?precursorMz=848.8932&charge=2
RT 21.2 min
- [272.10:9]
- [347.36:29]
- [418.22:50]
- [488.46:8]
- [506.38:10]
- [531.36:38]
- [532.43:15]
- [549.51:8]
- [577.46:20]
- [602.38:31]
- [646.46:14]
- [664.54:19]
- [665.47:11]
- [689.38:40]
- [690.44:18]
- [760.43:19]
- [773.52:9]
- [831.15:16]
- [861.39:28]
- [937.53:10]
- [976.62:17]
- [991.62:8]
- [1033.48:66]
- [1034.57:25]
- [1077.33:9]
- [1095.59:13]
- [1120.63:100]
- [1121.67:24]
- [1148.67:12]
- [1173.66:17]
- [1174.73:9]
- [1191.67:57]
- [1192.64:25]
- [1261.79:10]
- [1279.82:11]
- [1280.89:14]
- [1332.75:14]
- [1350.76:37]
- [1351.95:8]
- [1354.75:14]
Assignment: AEAAYASGDTASALAN[+0.9840]GR [high, 90%]
Theoretical neutral mass: 1695.7700 Da
Matched intensity: 95%
Cleavages seen: 13 of 17
From protein: Secreted protein (SLIV_07145, A0ABM5QX61)
Species: Streptomyces lividans
Measured neutral mass: 1695.772 Da
Order taken from the database: A1-A3, N16-R18
Peak annotations: 347.36 (y3); 418.22 (y4); 531.36 (y5); 602.38 (y6); 689.38 (y7); 760.43 (y8); 861.39 (y9); 976.62 (y10); 1033.48 (y11); 1120.63 (y12); 1191.67 (y13); 1354.75 (y14); 272.10 (b3); 506.38 (b5); 577.46 (b6); 664.54 (b7); 937.53 (b10); 1095.59 (b12); 1279.82 (b14); 1350.76 (b15); 1173.66 (y13-18); 488.46 (b5-18); 646.46 (b7-18); 991.62 (b11-17); 1148.67 (b13-18); 1261.79 (b14-18); 1332.75 (b15-18); 549.51 (a6); 532.43 (y5 iso1); 665.47 (b7 iso1); 690.44 (y7 iso1); 1034.57 (y11 iso1); 1121.67 (y12 iso1); 1174.73 (y13-18 iso1); 1192.64 (y13 iso1); 1351.95 (b15 iso1)

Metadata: Origin (species): Streptomyces lividans TK24. Protein digestion was performed with trypsin. Fragmentation | CID. The fragment scans are low resolution (about ±0.5 m/z).